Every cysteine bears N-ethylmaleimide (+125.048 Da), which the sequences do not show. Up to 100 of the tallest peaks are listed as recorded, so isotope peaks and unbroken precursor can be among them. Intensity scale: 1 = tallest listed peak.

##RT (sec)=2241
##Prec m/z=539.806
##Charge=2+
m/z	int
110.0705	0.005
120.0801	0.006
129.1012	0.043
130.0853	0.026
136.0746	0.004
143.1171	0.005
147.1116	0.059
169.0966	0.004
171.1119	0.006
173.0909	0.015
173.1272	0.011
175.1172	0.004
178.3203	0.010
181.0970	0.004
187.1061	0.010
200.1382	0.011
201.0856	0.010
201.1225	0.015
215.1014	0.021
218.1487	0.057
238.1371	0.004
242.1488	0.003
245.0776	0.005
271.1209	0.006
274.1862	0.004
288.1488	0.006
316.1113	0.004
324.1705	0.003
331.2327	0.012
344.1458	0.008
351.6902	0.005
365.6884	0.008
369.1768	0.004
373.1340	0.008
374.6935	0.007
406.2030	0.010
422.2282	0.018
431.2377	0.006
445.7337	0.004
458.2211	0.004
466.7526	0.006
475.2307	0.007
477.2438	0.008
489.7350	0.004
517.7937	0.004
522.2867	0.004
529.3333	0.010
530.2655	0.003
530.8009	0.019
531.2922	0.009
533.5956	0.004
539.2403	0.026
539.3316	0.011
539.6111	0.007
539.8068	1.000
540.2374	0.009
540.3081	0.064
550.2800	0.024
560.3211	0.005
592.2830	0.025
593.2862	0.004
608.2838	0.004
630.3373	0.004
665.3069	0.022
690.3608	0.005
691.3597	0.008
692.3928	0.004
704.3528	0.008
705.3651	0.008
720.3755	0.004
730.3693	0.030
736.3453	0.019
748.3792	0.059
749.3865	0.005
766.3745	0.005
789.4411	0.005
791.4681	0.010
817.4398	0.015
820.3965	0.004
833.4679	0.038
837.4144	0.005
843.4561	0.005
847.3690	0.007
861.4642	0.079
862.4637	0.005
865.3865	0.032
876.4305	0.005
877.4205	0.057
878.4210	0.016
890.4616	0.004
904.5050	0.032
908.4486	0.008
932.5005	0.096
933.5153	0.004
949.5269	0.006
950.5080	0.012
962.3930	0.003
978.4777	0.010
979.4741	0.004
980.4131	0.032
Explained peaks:
ion	m/z
y1 +K	147.11
y2 +A	218.15
y3 +L	331.23
y5 +PT	529.33
y6 +Y	692.39
y7 +V	791.47
b2 +MR	288.15
b4 +VY	550.28
b5²⁺ +P	324.17
b6 +T	748.38
b6²⁺	374.69
b7 +L	861.46
b7²⁺	431.24
b8 +A	932.50
b8²⁺	466.75
y1-H2O	129.10
y1-NH3	130.09
y2-H2O	200.14
y2-NH3	201.12
b2-NH3	271.12
b6-H2O	730.37
b6-H2O²⁺	365.69
b7-H2O	843.46
b7-H2O²⁺	422.23
a4	522.29
a7	833.47
a8	904.51
prec-H2O²⁺	530.80
prec-NH3²⁺	531.29
prec²⁺	539.81
imm(Y)	136.07
prec²⁺ M+1	540.31
b6 M+1	749.39
b7 M+1	862.46
Top hit: MRVYPTLAK (prob. 99%)
PTMs: none
Chemical formula: C49H83N13O12S
Intensity explained: 74%
Bonds covered: 7 of 8
Observed mass: 1077.597 Da
Probable second peptide in the scan: VDEAGMGSWK, charge 2, m/z 540.24; its peaks: b2 215.10, b3 344.15, y4 477.24, y5 608.28, y6 665.31, y7 736.35, y8 865.39, y9 980.41

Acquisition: Species in the dataset: Yarrowia lipolytica and Rhodotorula toruloides. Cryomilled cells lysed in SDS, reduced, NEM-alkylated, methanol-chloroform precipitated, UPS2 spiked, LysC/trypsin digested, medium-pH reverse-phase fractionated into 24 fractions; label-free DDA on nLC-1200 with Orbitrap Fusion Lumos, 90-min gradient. Conditions of this sample: strain: IFO0880; material: cells; method: label-free data-dependent acquisition, Orbitrap Fusion Lumos. The sample was digested using trypsin. Fragmentation was carried out by HCD.